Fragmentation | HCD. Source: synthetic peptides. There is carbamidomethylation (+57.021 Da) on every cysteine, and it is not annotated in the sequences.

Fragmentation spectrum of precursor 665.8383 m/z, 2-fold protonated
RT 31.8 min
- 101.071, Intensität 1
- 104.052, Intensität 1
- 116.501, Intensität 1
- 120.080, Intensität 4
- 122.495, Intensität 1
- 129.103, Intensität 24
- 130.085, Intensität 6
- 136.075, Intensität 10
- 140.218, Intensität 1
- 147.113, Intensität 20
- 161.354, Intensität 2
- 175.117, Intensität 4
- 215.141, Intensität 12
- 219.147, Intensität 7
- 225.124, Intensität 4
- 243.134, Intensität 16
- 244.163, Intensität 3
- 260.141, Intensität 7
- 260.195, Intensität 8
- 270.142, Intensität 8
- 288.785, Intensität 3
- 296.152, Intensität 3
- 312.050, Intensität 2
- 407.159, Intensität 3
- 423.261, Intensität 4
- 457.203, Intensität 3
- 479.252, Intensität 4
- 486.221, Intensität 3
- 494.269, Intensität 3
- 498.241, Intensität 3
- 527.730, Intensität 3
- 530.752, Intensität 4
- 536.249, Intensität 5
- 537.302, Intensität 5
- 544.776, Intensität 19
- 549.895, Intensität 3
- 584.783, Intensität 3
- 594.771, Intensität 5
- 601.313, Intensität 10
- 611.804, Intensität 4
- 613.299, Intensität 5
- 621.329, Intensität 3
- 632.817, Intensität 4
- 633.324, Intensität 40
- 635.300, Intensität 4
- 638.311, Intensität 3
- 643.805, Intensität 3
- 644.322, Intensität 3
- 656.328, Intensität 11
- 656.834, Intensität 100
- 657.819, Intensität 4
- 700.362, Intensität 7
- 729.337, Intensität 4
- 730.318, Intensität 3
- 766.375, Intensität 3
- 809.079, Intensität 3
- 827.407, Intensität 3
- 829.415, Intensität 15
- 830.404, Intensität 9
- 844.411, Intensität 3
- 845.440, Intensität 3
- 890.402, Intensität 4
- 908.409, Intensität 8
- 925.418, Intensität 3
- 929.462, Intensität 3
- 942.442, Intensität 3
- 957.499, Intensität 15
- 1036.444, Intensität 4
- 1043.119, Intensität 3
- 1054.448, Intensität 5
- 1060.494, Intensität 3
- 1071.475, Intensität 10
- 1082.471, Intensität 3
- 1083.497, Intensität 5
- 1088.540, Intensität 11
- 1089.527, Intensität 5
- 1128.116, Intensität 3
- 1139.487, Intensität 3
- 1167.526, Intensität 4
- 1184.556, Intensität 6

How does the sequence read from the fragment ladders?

The precursor is at m/z 665.8383, its charge is 2+, and its neutral mass is 1329.662 Da.

y ions: C-terminus first, starting mass water plus a proton (19.018):
y1 147.113: +128.095 = K
y2 260.195: +113.082 = L/I
y3 423.261: +163.066 = Y
y4 537.302: +114.041 = N
y5 700.362: +163.060 = Y
y6 829.415: +129.053 = E
y7 957.499: +128.084 = K
y8 1088.540: +131.041 = M
Last y ion to MH+: 242.13 = a gap that fits E + L/I, or K + N (order open)

b series read N-terminus first; origin at a proton (1.007):
b2 243.134: +242.127 = a gap that fits E + L/I, or K + N (order open)
b? 908.409: +665.275 = a stretch that the mass alone does not identify
b? 1071.475: +163.066 = Y
b? 1184.556: +113.081 = L/I
From the last b ion up to MH+ less water: 128.10 = K

Sequence with mass gaps: [242.127 Da]MKEYNYLK. L = Leu or Ile.

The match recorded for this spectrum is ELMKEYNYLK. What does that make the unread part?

242.127: EL, 242.127 by calculation
Calculated mass 1329.664 Da; observed 1329.662 Da.

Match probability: 99%
Peak assignments:
- y1, 147.11
- y2, 260.20
- y3, 423.26
- y4, 537.30
- y5, 700.36
- y6, 829.42
- y7, 957.50
- y7++, 479.25
- y8, 1088.54
- y8++, 544.78
- y9++, 601.31
- b2, 243.13
- b7, 908.41
- b8, 1071.48
- b8++, 536.25
- b9, 1184.56
- y1-H2O, 129.10
- y1-NH3, 130.09
- b2-H2O, 225.12
- b5-H2O, 613.30
- b7-H2O, 890.40
- b8-NH3, 1054.45
- b8-NH3++, 527.73
- b9-NH3, 1167.53
- a2, 215.14
- p-H2O++, 656.83
- internal MK, 260.14
- M immonium, 104.05
- Y immonium, 136.08